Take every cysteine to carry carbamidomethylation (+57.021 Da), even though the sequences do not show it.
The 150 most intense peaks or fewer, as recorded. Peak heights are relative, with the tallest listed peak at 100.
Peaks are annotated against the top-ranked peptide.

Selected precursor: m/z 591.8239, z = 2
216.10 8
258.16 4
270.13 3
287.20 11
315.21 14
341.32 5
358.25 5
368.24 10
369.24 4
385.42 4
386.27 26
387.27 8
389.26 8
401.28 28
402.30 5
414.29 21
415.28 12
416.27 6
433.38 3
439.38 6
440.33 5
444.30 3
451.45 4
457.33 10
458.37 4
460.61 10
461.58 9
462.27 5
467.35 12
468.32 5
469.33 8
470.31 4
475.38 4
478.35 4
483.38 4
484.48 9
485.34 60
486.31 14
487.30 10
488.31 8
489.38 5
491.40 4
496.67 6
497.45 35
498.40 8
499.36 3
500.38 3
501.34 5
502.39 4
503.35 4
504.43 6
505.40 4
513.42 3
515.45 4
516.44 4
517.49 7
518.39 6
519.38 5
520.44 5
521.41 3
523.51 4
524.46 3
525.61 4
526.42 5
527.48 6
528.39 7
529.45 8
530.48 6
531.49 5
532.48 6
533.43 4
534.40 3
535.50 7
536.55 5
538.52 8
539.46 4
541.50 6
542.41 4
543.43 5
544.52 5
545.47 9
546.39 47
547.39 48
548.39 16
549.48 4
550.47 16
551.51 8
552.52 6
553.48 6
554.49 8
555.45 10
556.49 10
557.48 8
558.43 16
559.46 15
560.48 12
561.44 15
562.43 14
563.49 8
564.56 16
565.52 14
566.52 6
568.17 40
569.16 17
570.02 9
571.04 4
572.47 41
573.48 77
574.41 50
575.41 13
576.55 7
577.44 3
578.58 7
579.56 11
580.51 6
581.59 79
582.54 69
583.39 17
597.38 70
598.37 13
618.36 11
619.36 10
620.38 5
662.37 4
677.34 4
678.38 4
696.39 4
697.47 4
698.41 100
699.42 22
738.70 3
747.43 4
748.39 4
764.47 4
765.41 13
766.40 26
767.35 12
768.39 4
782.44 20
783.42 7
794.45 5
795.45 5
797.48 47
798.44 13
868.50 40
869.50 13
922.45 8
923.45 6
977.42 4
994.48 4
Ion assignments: 401.28 [y3+ +PER] | 597.38 [y5+ +PV] | 698.41 [y6+ +T] | 797.48 [y7+ +V] | 868.50 [y8+ +A] | 484.48 [y9++ +V] | 216.10 [b3+ +SGA] | 315.21 [b4+ +V] | 386.27 [b5+ +A] | 485.34 [b6+ +V] | 782.44 [b9+ +TPV] | 368.24 [b5-H2O+] | 467.35 [b6-H2O+] | 764.47 [b9-H2O+] | 358.25 [a5+] | 457.33 [a6+] | 287.20 [a4+ or y2-NH3+] | 369.24 [b5-H2O+ M+1] | 387.27 [b5+ M+1] | 402.30 [y3+ M+1] | 468.32 [b6-H2O+ M+1] | 486.31 [b6+ M+1] | 598.37 [y5+ M+1] | 699.42 [y6+ M+1] | 783.42 [b9+ M+1] | 798.44 [y7+ M+1] | 869.50 [y8+ M+1]
Likeliest peptide: SGAVAVTPVPER, very high, 99%
Mods: none; Formula: C51H87N15O17; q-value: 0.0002; Residues the ladder does not order: S1-A3, P8-V9, P10-R12

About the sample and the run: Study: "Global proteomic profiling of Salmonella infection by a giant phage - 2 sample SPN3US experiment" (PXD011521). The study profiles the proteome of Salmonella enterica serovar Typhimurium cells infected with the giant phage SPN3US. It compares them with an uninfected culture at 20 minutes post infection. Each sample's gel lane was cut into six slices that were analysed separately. The protein sample was treated with trypsin for digestion. Instrument of acquisition: LTQ Orbitrap Velos. Expect fragment mass errors of up to 0.5 m/z.